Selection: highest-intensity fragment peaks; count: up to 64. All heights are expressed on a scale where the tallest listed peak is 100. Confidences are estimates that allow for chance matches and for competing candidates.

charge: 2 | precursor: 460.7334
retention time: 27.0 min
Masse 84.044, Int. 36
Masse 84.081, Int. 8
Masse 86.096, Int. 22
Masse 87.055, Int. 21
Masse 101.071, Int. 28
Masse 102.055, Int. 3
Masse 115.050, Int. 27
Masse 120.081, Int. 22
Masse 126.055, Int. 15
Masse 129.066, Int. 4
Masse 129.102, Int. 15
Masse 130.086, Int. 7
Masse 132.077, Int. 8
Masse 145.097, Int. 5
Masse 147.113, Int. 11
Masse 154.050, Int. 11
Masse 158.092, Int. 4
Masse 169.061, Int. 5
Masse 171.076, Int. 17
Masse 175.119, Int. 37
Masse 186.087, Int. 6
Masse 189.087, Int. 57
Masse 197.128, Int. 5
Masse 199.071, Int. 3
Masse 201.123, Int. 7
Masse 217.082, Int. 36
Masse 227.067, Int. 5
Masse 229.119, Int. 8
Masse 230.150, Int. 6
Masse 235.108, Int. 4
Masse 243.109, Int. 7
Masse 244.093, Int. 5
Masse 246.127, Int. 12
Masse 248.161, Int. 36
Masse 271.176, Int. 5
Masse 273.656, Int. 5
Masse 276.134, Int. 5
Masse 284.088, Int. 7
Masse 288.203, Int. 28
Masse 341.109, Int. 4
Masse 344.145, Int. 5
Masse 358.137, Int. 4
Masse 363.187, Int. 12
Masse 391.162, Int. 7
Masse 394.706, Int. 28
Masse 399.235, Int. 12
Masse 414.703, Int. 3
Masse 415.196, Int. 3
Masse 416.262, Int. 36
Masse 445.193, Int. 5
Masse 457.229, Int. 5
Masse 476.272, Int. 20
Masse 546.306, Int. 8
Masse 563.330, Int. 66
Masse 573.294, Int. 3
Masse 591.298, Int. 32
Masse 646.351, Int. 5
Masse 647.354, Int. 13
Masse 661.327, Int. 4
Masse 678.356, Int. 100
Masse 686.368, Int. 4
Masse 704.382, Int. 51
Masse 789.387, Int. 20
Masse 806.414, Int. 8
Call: SEIDLDTK
Estimated probability: 99%
Theoretical neutral mass: 919.4498 Da
Precursor mass error: +2.6 ppm
Bond coverage: 6 of 7
Source protein: Rho termination factor-like N-terminal domain-containing protein (KIW84_061499, A0A9D5A4I8)
Residues the ladder does not order: S1-E2
Fragment assignments: 147.113 = y1+ +K; 248.161 = y2+ +T; 363.187 = y3+ +D; 476.272 = y4+ +L; 591.298 = y5+ +D; 704.382 = y6+ +I; 217.082 = b2+ +SE; 445.193 = b4+ +ID; 129.102 = y1-H2O+; 130.086 = y1-NH3+; 230.150 = y2-H2O+; 573.294 = y5-H2O+; 686.368 = y6-H2O+; 199.071 = b2-H2O+; 189.087 = a2+; 344.145 = DLD internal; 457.229 = IDLD internal; 84.044 = E-H2O immonium; 84.081 = K-NH3 immonium; 86.096 = L/I immonium; 102.055 = E immonium
Probable second peptide in the scan: GGQDFQIR (2+, m/z 460.73): 115.050 = b2+; 175.119 = y1+; 243.109 = b3+; 288.203 = y2+; 358.137 = b4+; 416.262 = y3+; 563.330 = y4+; 678.356 = y5+; 806.414 = y6+

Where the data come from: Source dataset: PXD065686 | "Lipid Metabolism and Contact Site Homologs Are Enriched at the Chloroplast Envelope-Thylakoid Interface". Organism(s): Lathyrus oleraceus. Recorded for this sample: material: chloroplast membrane fraction; extract: sucrose gradient membrane fraction, in-gel tryptic digest. The protease used was trypsin. Run on Orbitrap Eclipse.